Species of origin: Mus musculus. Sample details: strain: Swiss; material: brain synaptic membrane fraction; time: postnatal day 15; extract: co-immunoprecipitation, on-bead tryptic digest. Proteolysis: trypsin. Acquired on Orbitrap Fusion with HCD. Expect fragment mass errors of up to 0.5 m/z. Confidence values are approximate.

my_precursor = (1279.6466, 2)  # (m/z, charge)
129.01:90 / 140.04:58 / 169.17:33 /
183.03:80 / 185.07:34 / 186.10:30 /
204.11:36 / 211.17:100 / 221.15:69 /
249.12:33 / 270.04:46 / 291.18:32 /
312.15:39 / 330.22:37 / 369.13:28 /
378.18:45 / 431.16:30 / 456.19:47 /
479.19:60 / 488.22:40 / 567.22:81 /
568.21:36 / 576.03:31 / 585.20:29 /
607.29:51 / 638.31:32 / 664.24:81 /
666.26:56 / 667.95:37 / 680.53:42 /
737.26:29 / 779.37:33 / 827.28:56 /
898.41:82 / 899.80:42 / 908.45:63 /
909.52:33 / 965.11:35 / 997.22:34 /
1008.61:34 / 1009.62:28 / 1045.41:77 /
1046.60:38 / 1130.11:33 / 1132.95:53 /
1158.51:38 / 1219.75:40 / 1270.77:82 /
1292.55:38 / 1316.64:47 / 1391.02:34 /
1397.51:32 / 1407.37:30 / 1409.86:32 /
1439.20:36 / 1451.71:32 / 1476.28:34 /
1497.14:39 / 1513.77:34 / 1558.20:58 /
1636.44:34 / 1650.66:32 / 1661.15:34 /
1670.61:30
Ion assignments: 129.01 is y1-H2O, 204.11 is y2, 291.18 is y3, 378.18 is y4, 479.19 is y5, 567.22 is b5, 568.21 is b5 isotope, 607.29 is y6, 638.31 is a6, 664.24 is y7, 666.26 is b6, 779.37 is b7, 827.28 is y8, 898.41 is y9, 908.45 is b8, 909.52 is b8 isotope, 1045.41 is y10, 1046.60 is y10 isotope, 1158.51 is y11, 1270.77 is prec-H2O++, 1316.64 is y13, 1513.77 is b14, 1650.66 is y16
Putative IDs: {"[Gln->pyro-Glu]-QIVKDVLEGYNGTIFAYGQTSSGK": "98%"}
Molecular formula: C115H176N28O38; Precursor mass error: +3.4 ppm; Bonds covered: 15 of 23; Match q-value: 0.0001; Precursor neutral mass: 2557.279 Da; Stretches of unproven order: Q1-D5, G9-N11, G12-T13, G23-K24